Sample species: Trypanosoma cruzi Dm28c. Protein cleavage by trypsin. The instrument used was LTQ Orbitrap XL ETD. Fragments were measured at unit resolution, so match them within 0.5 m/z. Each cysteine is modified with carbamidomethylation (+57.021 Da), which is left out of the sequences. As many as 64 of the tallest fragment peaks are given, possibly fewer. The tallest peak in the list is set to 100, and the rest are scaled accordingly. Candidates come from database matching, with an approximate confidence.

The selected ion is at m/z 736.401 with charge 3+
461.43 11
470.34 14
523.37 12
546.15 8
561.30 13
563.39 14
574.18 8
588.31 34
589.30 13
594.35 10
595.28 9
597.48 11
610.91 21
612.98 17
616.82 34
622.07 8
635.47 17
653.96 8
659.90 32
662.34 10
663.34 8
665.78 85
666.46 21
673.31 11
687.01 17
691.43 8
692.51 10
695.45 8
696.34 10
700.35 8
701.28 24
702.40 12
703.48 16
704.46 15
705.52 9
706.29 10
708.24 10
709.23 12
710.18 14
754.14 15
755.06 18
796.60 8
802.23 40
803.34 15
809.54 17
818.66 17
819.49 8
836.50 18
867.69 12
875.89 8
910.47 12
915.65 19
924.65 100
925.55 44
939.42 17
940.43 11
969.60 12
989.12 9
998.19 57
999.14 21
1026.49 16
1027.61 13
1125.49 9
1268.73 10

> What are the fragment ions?
588.31 y6
701.28 y7 +L
802.23 y8 +T
939.42 y9 +H
470.34 y9²⁺
706.29 y13²⁺
818.66 y15²⁺ +KP
546.15 y15³⁺
875.89 y16²⁺ +D
924.65 y17²⁺ +P
616.82 y17³⁺
998.19 y18²⁺ +F
665.78 y18³⁺
700.35 b6
1268.73 b11
910.47 b8-H2O
703.48 b12²⁺ or y19³⁺
754.14 b13²⁺ or y14²⁺
589.30 y6 13C
702.40 y7 13C
803.34 y8 13C
940.43 y9 13C

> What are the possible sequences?
* VIFPDKPMNLLHTLPAGSEK [very high]

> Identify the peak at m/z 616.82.
m/z 616.82 is y17³⁺: the last 17 residues (PDKPMNLLHTLPAGSEK), charge 3+.

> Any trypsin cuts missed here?
No missed cleavages.